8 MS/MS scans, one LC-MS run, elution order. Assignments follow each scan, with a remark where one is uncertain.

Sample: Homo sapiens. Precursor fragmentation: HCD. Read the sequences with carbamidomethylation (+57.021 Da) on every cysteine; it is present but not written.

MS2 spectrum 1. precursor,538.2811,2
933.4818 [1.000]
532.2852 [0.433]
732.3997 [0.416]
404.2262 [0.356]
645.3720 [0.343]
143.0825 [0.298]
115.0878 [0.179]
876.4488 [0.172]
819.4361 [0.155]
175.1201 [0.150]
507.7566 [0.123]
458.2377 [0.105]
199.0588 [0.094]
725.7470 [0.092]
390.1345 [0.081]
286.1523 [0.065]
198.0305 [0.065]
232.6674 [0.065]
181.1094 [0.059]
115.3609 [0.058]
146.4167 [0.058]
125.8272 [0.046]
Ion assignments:
* 175.1201 = y1 +R
* 404.2262 = y3 +TQ
* 532.2852 = y4 +Q
* 645.3720 = y5 +L
* 732.3997 = y6 +S
* 819.4361 = y7 +S
* 876.4488 = y8 +G
* 933.4818 = y9 +G
* 143.0825 = b2 +AA
* 286.1523 = y2-NH3
* 458.2377 = y9-H2O++
* 115.0878 = a2
Best match: AAGGSSLQTQR
Certainty: high, 99%
Other candidates: none
Calculated monoisotopic mass: 1074.5418 Da; Stretches of unproven order: T9-Q10

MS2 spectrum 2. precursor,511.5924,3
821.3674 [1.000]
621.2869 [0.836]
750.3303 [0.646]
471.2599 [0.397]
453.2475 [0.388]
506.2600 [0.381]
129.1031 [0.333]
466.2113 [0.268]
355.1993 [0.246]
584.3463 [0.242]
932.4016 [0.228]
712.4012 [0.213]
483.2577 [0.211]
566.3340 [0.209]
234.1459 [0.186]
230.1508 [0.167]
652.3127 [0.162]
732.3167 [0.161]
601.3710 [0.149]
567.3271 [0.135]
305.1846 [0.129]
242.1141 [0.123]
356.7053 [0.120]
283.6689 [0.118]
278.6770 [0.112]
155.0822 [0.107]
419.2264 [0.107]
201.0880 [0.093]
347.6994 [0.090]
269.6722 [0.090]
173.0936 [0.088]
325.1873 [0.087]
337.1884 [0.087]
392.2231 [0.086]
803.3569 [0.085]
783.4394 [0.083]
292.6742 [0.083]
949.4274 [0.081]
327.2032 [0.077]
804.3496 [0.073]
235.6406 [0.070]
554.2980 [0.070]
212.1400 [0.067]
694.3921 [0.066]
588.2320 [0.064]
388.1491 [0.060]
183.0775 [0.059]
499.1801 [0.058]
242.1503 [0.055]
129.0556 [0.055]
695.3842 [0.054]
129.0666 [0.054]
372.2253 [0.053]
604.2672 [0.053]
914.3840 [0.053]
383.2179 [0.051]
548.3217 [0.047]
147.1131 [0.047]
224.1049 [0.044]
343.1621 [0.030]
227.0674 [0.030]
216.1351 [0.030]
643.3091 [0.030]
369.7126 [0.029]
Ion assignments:
* 147.1131 = y1 +K
* 234.1459 = y2 +S
* 305.1846 = y3 +A
* 419.2264 = y4 +N
* 506.2600 = y5 +S
* 621.2869 = y6 +D
* 750.3303 = y7 +E
* 821.3674 = y8 +A
* 949.4274 = y9 +Q
* 652.3127 = y13++
* 230.1508 = b2 +KT
* 327.2032 = b3 +P
* 471.2599 = b5 +GS
* 584.3463 = b6 +L
* 292.6742 = b6++
* 712.4012 = b7 +Q
* 356.7053 = b7++
* 783.4394 = b8 +A
* 392.2231 = b8++
* 129.1031 = y1-H2O
* 216.1351 = y2-H2O
* 732.3167 = y7-H2O
* 803.3569 = y8-H2O
* 932.4016 = y9-NH3
* 466.2113 = y9-H2O++
* 643.3091 = y13-H2O++
* 212.1400 = b2-H2O
* 453.2475 = b5-H2O
* 566.3340 = b6-H2O
* 283.6689 = b6-H2O++
* 694.3921 = b7-H2O
* 347.6994 = b7-H2O++
* 383.2179 = b8-H2O++
* 155.0822 = PG internal
* 173.0936 = AE-CO internal
* 183.0775 = AE-H2O internal
* 201.0880 = AE internal
* 224.1049 = PGS-H2O internal
* 242.1141 = PGS internal
* 242.1503 = LQ internal
* 343.1621 = TPGS internal
* 355.1993 = PGSL internal
* 388.1491 = DSNA internal
* 483.2577 = PGSLQ internal
* 554.2980 = PGSLQA internal
Best match: KTPGSLQAEDSNASK
Certainty: high, 99%
Other candidates: none
Calculated monoisotopic mass: 1531.7478 Da; Stretches of unproven order: K1-T2, G4-S5

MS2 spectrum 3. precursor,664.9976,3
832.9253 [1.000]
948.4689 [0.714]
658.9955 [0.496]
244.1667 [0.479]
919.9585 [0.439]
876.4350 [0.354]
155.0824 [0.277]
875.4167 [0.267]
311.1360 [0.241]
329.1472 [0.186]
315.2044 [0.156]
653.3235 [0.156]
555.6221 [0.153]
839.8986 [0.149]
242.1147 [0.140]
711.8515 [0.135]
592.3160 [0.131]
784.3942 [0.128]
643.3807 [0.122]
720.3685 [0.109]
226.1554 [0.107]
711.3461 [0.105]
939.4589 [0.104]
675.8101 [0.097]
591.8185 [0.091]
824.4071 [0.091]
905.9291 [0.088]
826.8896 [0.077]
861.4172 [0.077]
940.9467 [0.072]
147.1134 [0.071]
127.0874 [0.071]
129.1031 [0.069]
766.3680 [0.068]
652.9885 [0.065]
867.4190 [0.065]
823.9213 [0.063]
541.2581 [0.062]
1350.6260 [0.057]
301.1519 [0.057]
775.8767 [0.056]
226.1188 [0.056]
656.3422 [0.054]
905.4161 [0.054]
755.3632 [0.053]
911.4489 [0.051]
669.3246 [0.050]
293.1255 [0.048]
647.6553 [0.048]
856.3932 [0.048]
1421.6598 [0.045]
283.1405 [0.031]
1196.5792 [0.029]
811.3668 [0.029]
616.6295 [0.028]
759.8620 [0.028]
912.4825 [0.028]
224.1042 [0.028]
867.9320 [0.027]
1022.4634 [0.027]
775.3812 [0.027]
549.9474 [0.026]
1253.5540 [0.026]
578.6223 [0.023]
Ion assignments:
* 147.1134 = y1 +K
* 244.1667 = y2 +P
* 315.2044 = y3 +A
* 643.3807 = y6 +KAE
* 912.4825 = y9 +PGD
* 591.8185 = y11++ +NR
* 656.3422 = y12++ +E
* 720.3685 = y13++ +Q
* 784.3942 = y14++ +Q
* 832.9253 = y15++ +P
* 876.4350 = y16++ +S
* 919.9585 = y17++ +S
* 948.4689 = y18++ +G
* 155.0824 = b2 +PG
* 242.1147 = b3 +S
* 329.1472 = b4 +S
* 811.3668 = b8
* 541.2581 = b10++ +NR
* 675.8101 = b13++ +PGD
* 775.3812 = b15++ +KA
* 839.8986 = b16++ +E
* 875.4167 = b17++ +A
* 129.1031 = y1-H2O
* 226.1554 = y2-H2O
* 711.8515 = y13-NH3++
* 823.9213 = y15-H2O++
* 824.4071 = y15-NH3++
* 867.9320 = y16-NH3++
* 911.4489 = y17-NH3++
* 939.4589 = y18-H2O++
* 224.1042 = b3-H2O
* 311.1360 = b4-H2O
* 766.3680 = b15-H2O++
* 127.0874 = a2
* 301.1519 = a4
* 658.9955 = p-H2O+++
* 226.1188 = PQ internal
* 592.3160 = y11++ iso1
Best match: PGSSPQQENRPGDKAEAPK
Certainty: high, 99%
Other candidates: none
Calculated monoisotopic mass: 1991.9661 Da; Stretches of unproven order: N9-R10, P11-D13, K14-A15

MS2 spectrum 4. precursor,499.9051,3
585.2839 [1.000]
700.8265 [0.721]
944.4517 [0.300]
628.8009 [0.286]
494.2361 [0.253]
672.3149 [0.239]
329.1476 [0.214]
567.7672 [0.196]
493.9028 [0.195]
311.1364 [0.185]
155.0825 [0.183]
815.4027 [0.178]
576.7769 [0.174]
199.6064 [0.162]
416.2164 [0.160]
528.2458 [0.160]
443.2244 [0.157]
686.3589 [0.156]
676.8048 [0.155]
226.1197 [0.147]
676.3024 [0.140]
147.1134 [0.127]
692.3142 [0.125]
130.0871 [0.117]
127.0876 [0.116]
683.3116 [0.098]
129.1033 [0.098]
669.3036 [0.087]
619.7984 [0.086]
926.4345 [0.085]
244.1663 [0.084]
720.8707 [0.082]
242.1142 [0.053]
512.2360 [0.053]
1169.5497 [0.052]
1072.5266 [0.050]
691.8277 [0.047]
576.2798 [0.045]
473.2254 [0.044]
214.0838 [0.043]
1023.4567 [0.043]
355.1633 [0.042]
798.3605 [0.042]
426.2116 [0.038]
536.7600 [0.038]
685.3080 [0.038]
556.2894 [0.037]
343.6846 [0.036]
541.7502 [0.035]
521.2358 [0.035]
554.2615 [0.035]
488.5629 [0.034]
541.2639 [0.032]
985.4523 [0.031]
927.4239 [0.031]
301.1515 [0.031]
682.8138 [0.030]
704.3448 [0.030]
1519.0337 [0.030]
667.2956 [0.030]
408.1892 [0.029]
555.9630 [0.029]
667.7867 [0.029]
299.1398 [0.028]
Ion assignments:
* 147.1134 = y1 +K
* 416.2164 = y4 +PGD
* 686.3589 = y6 +NR
* 343.6846 = y6++
* 815.4027 = y7 +E
* 944.4517 = y8 +Q[Deamidated]
* 536.7600 = y9++ +Q
* 1169.5497 = y10 +P
* 585.2839 = y10++
* 628.8009 = y11++ +S
* 672.3149 = y12++ +S
* 700.8265 = y13++ +G
* 155.0825 = b2 +PG
* 242.1142 = b3 +S
* 329.1476 = b4 +S
* 554.2615 = b6 +PQ
* 683.3116 = b7 +Q[Deamidated]
* 541.7502 = b10++ +ENR
* 676.3024 = b13++ +PGD
* 129.1033 = y1-H2O
* 130.0871 = y1-NH3
* 301.1515 = y3-H2O
* 199.6064 = y4-H2O++
* 926.4345 = y8-H2O
* 927.4239 = y8-NH3
* 528.2458 = y9-NH3++
* 576.2798 = y10-H2O++
* 576.7769 = y10-NH3++
* 619.7984 = y11-H2O++
* 691.8277 = y13-H2O++
* 692.3142 = y13-NH3++
* 311.1364 = b4-H2O
* 408.1892 = b5-H2O
* 667.2956 = b13-H2O++
* 667.7867 = b13-NH3++
* 127.0876 = a2
* 493.9028 = p-H2O+++
* 494.2361 = p-NH3+++
* 226.1197 = PQ internal
* 355.1633 = PQQ[Deamidated] internal
* 426.2116 = RPGD internal
* 676.8048 = b13++ iso1
Best match: PGSSPQQ[Deamidated]ENRPGDK
Certainty: high, 99%
Other candidates: none
Calculated monoisotopic mass: 1496.6855 Da; Stretches of unproven order: N9-R10, P11-D13

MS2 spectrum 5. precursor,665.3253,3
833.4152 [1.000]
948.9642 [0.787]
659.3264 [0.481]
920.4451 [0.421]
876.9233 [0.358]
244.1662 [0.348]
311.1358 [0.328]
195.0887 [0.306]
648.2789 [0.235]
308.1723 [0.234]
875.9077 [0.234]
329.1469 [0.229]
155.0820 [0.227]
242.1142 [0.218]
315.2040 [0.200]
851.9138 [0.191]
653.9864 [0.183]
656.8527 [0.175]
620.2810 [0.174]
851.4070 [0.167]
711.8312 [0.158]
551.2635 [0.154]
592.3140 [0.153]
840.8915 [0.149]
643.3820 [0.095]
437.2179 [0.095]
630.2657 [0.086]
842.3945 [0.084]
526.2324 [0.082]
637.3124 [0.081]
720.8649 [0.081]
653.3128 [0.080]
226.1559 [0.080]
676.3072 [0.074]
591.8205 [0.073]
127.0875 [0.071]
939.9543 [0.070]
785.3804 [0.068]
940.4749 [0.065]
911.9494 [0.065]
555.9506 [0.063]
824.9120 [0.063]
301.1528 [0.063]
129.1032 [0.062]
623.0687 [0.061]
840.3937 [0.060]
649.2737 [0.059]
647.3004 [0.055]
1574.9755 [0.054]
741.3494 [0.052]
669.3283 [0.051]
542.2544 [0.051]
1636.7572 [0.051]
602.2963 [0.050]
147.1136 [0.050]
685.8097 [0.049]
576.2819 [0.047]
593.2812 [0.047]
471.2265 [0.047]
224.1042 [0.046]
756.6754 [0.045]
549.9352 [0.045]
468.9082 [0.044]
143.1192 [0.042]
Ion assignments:
* 147.1136 = y1 +K
* 244.1662 = y2 +P
* 315.2040 = y3 +A
* 643.3820 = y6 +KAE
* 591.8205 = y11++
* 720.8649 = y13++ +Q[Deamidated]E
* 833.4152 = y15++ +PQ
* 876.9233 = y16++ +S
* 920.4451 = y17++ +S
* 948.9642 = y18++ +G
* 155.0820 = b2 +PG
* 242.1142 = b3 +S
* 329.1469 = b4 +S
* 676.3072 = b13++
* 840.3937 = b16++ +KAE
* 875.9077 = b17++ +A
* 129.1032 = y1-H2O
* 226.1559 = y2-H2O
* 824.9120 = y15-NH3++
* 911.9494 = y17-NH3++
* 939.9543 = y18-H2O++
* 224.1042 = b3-H2O
* 311.1358 = b4-H2O
* 127.0875 = a2
* 301.1528 = a4
* 659.3264 = p-H2O+++
Best match: PGSSPQQ[Deamidated]ENRPGDKAEAPK
Certainty: low, 45%
Other candidates: PGSSPQQEN[Deamidated]RPGDKAEAPK [low, 45%]; PGSSPQ[Deamidated]QENRPGDKAEAPK [very low, 5%]

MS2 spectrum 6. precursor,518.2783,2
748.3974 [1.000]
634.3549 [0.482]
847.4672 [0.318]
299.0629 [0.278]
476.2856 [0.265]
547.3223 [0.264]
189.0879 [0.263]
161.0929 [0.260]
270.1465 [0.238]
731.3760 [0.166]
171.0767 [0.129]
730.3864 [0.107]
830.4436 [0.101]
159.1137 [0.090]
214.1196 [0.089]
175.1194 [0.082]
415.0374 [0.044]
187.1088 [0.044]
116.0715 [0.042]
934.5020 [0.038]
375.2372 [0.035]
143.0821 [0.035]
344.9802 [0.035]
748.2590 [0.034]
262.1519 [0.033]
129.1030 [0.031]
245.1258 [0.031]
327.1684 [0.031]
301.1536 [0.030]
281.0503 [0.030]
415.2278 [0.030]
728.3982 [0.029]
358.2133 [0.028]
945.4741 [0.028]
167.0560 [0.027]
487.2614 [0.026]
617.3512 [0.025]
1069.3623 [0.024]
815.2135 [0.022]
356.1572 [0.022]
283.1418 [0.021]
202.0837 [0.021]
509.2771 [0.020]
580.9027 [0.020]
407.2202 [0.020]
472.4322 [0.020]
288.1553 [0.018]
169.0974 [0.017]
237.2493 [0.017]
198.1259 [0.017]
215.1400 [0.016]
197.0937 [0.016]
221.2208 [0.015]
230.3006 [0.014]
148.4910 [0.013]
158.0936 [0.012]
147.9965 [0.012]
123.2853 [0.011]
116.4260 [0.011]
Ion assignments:
* 175.1194 = y1 +R
* 262.1519 = y2 +S
* 375.2372 = y3 +L
* 476.2856 = y4 +T
* 547.3223 = y5 +A
* 634.3549 = y6 +S
* 748.3974 = y7 +N
* 847.4672 = y8 +V
* 934.5020 = y9 +S
* 189.0879 = b2 +TS
* 288.1553 = b3 +V
* 158.0936 = y1-NH3
* 245.1258 = y2-NH3
* 358.2133 = y3-NH3
* 730.3864 = y7-H2O
* 731.3760 = y7-NH3
* 830.4436 = y8-NH3
* 415.2278 = y8-H2O++
* 171.0767 = b2-H2O
* 270.1465 = b3-H2O
* 161.0929 = a2
* 509.2771 = p-H2O++
* 159.1137 = SV-CO internal
* 169.0974 = SV-H2O internal
* 187.1088 = SV internal
* 202.0837 = NS internal
* 214.1196 = VN internal
* 215.1400 = TL internal
* 283.1418 = SVN-H2O internal
* 301.1536 = SVN internal
Best match: TSVNSATLSR
Certainty: high, 99%
Other candidates: none
Calculated monoisotopic mass: 1034.5356 Da; Stretches of unproven order: none

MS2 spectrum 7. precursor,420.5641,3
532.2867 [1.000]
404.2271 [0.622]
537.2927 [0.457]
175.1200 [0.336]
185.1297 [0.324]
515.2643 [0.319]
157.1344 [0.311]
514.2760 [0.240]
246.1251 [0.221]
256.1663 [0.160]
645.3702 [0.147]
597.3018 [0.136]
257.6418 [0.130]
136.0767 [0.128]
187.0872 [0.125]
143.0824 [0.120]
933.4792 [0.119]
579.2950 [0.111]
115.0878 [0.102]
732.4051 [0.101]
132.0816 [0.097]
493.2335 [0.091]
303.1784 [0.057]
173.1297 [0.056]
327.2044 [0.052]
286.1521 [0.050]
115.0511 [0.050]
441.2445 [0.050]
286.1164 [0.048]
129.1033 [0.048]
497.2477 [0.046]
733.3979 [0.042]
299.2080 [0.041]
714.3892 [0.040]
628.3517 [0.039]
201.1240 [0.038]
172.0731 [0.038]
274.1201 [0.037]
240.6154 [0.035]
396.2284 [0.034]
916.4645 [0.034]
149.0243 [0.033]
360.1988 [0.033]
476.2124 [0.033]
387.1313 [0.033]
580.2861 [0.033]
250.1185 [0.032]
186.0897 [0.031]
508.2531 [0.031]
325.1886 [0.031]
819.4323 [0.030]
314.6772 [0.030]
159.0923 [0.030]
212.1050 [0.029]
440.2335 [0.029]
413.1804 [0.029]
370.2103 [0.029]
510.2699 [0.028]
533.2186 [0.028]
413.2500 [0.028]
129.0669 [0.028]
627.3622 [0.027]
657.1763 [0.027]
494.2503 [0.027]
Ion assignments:
* 175.1200 = y1 +R
* 303.1784 = y2 +Q
* 404.2271 = y3 +T
* 532.2867 = y4 +Q
* 645.3702 = y5 +L
* 732.4051 = y6 +S
* 819.4323 = y7 +S
* 933.4792 = y9 +GG
* 185.1297 = b2 +LA
* 256.1663 = b3 +A
* 327.2044 = b4 +A
* 441.2445 = b6 +GG
* 286.1521 = y2-NH3
* 514.2760 = y4-H2O
* 515.2643 = y4-NH3
* 257.6418 = y4-H2O++
* 627.3622 = y5-H2O
* 628.3517 = y5-NH3
* 314.6772 = y5-NH3++
* 714.3892 = y6-H2O
* 494.2503 = y10-NH3++
* 510.2699 = b7-H2O
* 597.3018 = b8-H2O
* 157.1344 = a2
* 299.2080 = a4
* 413.2500 = a6
* 115.0511 = GG internal
* 115.0878 = AA-CO internal
* 129.0669 = AG internal
* 143.0824 = AA internal
* 173.1297 = SL-CO internal
* 186.0897 = AGG internal
* 201.1240 = SL internal
Best match: LAAAGGSSLQTQR
Certainty: high, 99%
Other candidates: none
Calculated monoisotopic mass: 1258.6630 Da; Stretches of unproven order: L1-A2

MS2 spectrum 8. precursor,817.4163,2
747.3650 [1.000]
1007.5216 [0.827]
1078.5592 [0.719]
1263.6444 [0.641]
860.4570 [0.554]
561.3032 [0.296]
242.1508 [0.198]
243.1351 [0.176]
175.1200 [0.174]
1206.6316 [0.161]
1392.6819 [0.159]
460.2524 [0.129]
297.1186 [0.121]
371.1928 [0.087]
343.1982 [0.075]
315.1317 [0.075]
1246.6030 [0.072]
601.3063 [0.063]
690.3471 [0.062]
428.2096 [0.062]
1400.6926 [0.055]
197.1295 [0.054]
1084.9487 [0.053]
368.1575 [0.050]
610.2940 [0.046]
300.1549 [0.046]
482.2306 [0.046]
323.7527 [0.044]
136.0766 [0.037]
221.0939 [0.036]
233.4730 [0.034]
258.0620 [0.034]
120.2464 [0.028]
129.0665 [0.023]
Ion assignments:
* 175.1200 = y1 +R
* 460.2524 = y4 +GLD
* 561.3032 = y5 +T
* 690.3471 = y6 +E
* 747.3650 = y7 +G
* 860.4570 = y8 +L
* 1007.5216 = y9 +F
* 1078.5592 = y10 +A
* 1206.6316 = y11 +Q
* 1263.6444 = y12 +G
* 1392.6819 = y13 +E
* 129.0665 = b2 +GA
* 242.1508 = b3 +L
* 371.1928 = b4 +E
* 428.2096 = b5 +G
* 1246.6030 = y12-NH3
* 610.2940 = b7-NH3
* 343.1982 = a4
* 243.1351 = LE internal
* 297.1186 = EGQ-H2O internal
* 300.1549 = LEG internal
* 315.1317 = EGQ internal
Best match: GALEGQAFLGETGLDR
Certainty: high, 99%
Other candidates: none
Calculated monoisotopic mass: 1632.8107 Da; Stretches of unproven order: G1-A2, G13-D15